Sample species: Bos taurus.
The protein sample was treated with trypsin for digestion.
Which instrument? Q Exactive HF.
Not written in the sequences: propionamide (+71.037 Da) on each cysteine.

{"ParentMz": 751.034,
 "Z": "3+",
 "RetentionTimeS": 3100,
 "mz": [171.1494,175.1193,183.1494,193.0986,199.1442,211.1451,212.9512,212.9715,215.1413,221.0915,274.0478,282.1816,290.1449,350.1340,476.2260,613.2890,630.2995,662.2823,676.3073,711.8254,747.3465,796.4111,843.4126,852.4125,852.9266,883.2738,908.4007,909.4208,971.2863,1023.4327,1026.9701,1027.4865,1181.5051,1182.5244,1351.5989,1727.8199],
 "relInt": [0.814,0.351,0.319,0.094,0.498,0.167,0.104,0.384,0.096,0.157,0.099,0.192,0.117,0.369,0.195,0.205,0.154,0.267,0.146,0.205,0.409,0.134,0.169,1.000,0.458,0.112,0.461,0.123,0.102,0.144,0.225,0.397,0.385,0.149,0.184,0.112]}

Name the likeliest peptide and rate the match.
VVYGEPIAAGLGTDGTHHWDR, probability 99%

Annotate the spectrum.
175.12 is y1, 290.14 is y2, 476.23 is y3, 613.29 is y4, 908.40 is y7, 1023.43 is y8, 1181.51 is y10, 1351.60 is y12, 676.31 is y12²⁺, 711.83 is y13²⁺, 747.35 is y14²⁺, 852.41 is y16²⁺, 1026.97 is y19²⁺, 199.14 is b2, 843.41 is y16-H2O²⁺, 171.15 is a2, 183.15 is internal-PI-CO, 211.15 is internal-PI, 221.09 is internal-YG, 282.18 is internal-PIA, 350.13 is internal-YGE

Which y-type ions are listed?
y1, y2, y3, y4, y7, y8, y10, y12, y13, y14, y16 and y19.

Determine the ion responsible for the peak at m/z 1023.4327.
m/z 1023.4327 is assigned as y8, that is, the last 8 residues (DGTHHWDR), charge 1+.

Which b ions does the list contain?
b2.

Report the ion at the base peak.
Peak at m/z 852.4125, assigned y16²⁺: the last 16 residues (PIAAGLGTDGTHHWDR), charge 2+.